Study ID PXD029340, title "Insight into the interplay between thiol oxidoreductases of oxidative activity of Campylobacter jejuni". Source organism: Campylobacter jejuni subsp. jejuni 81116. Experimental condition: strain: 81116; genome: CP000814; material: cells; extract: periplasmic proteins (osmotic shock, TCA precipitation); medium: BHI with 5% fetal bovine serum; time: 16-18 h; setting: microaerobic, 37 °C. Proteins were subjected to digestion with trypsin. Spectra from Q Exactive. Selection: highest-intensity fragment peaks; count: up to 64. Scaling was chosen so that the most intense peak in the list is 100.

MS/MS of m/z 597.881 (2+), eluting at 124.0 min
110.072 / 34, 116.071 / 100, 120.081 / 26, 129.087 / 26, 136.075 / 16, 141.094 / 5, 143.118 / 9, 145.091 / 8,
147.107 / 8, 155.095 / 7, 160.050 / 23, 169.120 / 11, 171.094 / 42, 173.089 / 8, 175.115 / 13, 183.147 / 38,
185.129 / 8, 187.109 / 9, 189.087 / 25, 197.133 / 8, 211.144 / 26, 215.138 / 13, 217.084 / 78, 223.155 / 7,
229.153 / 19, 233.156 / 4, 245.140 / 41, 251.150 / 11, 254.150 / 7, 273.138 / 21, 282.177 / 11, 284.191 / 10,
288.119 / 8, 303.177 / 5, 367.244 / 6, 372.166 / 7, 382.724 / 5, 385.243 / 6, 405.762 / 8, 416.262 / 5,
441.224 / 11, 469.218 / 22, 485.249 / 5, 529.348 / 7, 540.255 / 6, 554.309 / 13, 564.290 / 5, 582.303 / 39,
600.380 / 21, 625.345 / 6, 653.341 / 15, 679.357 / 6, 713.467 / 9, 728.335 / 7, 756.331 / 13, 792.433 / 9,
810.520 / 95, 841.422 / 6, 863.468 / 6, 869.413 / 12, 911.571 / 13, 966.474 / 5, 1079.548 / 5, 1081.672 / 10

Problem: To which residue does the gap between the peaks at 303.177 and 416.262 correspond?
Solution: The separation is 113.085, consistent with leucine or isoleucine (L/I) at residue mass 113.084.

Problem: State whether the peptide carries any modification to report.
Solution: No, there is none to report.

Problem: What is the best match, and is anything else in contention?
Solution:
#1 IGLTPIALIGAR, high

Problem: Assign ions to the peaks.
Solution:
mz,ion
303.177,y3 +GAR
416.262,y4 +I
529.348,y5 +L
600.380,y6 +A
713.467,y7 +I
810.520,y8 +P
405.762,y8^2
911.571,y9 +T
1081.672,y11 +GL
385.243,b4
143.118,a2

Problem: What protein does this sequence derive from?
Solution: Glucose-6-phosphate isomerase (pgi, Q9PMD4), residues 270 to 281.

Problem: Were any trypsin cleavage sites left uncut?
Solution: Count: 0.